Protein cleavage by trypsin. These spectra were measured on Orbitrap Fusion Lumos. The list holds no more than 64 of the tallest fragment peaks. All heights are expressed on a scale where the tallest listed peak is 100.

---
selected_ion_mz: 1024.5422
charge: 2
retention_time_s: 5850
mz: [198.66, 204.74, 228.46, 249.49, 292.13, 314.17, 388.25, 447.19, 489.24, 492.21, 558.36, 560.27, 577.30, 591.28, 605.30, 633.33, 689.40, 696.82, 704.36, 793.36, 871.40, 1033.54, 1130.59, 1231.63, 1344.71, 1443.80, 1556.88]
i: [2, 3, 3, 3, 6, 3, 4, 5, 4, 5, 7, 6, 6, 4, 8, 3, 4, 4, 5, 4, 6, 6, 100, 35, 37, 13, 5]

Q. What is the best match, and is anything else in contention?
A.
* AYGAELVLTPGSEAMK[+42.0106]GAIK [0.90]

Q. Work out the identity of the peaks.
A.
292.13	b3
314.17	internal-AEL
388.25	y4
492.21	b5
558.36	y5
577.30	a6
605.30	b6
689.40	y6
704.36	b7
1033.54	y10
1130.59	y11
1231.63	y12
1344.71	y13
1443.80	y14
1556.88	y15

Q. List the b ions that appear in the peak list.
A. b3, b5, b6 and b7.

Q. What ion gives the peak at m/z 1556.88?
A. That's y15 at m/z 1556.88, in other words the last 15 residues (LVLTPGSEAMKGAIK), charge 1+.